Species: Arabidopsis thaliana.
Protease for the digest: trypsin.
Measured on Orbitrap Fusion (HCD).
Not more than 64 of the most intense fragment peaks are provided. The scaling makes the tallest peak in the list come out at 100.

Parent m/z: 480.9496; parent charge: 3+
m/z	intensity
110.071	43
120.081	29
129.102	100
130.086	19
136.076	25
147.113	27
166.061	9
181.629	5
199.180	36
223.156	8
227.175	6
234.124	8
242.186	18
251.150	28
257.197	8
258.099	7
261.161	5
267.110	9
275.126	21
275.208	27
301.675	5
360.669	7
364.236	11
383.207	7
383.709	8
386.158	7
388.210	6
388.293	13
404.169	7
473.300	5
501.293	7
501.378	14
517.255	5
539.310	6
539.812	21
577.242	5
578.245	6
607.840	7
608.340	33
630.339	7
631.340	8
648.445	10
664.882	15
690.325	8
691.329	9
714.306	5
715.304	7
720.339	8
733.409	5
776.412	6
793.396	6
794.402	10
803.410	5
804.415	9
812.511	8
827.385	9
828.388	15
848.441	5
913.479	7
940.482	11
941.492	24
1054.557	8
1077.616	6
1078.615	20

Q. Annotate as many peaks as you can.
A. 147.11 is y1, 275.21 is y2, 388.29 is y3, 501.38 is y4, 648.45 is y5, 1077.62 is y8, 539.31 is y8++, 607.84 is y9++, 227.18 is b2, 364.24 is b3, 501.29 is b4, 251.15 is b4++, 630.34 is b5, 793.40 is b6, 129.10 is y1-H2O, 130.09 is y1-NH3, 257.20 is y2-H2O, 199.18 is a2, 473.30 is a4, 386.16 is int(HHE-H2O), 388.21 is int(LHH), 404.17 is int(HHE), 517.26 is int(LHHE), 577.24 is int(HEYF), 110.07 is immonium H, 120.08 is immonium F, 136.08 is immonium Y

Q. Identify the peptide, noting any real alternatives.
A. ILHHEYFLLKK (prob. 99%)